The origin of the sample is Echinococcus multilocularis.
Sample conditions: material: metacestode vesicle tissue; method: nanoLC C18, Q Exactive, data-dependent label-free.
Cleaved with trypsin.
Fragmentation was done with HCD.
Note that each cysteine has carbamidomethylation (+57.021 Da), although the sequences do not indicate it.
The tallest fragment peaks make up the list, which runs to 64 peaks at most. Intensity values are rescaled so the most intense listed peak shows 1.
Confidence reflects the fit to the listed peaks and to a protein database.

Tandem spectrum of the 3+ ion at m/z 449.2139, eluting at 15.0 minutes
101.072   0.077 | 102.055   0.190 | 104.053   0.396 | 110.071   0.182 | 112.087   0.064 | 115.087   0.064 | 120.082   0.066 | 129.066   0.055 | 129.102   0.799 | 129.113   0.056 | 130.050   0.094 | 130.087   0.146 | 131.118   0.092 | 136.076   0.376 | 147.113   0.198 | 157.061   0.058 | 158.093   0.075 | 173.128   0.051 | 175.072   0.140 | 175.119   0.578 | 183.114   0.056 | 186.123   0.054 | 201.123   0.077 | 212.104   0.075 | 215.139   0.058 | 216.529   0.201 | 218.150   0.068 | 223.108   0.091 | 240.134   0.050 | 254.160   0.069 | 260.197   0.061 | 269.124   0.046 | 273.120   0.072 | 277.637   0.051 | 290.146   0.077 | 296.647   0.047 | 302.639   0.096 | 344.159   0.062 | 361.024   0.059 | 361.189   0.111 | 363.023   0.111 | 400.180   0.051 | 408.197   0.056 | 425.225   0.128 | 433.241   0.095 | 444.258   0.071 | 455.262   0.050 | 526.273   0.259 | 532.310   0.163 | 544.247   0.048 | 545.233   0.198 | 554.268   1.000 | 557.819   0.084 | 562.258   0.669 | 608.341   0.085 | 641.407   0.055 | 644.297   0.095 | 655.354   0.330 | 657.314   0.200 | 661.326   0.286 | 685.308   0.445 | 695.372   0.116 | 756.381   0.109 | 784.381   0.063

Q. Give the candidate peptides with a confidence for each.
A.
1) RPGNEMVNSADR | near certain, 99%

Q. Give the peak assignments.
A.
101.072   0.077 none | 102.055   0.190 imm. E | 104.053   0.396 imm. M | 110.071   0.182 none | 112.087   0.064 imm. R-NH3 | 115.087   0.064 none | 120.082   0.066 none | 129.066   0.055 none | 129.102   0.799 none | 129.113   0.056 a1 | 130.050   0.094 none | 130.087   0.146 none | 131.118   0.092 none | 136.076   0.376 none | 147.113   0.198 none | 157.061   0.058 none | 158.093   0.075 y1-NH3 | 173.128   0.051 none | 175.072   0.140 none | 175.119   0.578 y1 | 183.114   0.056 none | 186.123   0.054 none | 201.123   0.077 none | 212.104   0.075 none | 215.139   0.058 none | 216.529   0.201 none | 218.150   0.068 none | 223.108   0.091 none | 240.134   0.050 none | 254.160   0.069 b2 | 260.197   0.061 none | 269.124   0.046 b5-NH3^2+ | 273.120   0.072 y2-NH3 | 277.637   0.051 b5^2+ | 290.146   0.077 y2 | 296.647   0.047 none | 302.639   0.096 none | 344.159   0.062 y3-NH3 | 361.024   0.059 none | 361.189   0.111 none | 363.023   0.111 none | 400.180   0.051 none | 408.197   0.056 b4-NH3 | 425.225   0.128 b4 | 433.241   0.095 none | 444.258   0.071 none | 455.262   0.050 none | 526.273   0.259 a5 | 532.310   0.163 none | 544.247   0.048 y5-H2O | 545.233   0.198 y5-NH3 | 554.268   1.000 b5 | 557.819   0.084 none | 562.258   0.669 y5 | 608.341   0.085 none | 641.407   0.055 none | 644.297   0.095 y6-NH3 | 655.354   0.330 none | 657.314   0.200 a6 | 661.326   0.286 y6 | 685.308   0.445 b6 | 695.372   0.116 none | 756.381   0.109 a7 | 784.381   0.063 b7

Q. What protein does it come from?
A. Ubiquitin protein ligase BRE1 (EmuJ_000836300, A0A068YBV6), residues 92 to 103.

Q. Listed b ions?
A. b2, b4, b5, b6 and b7.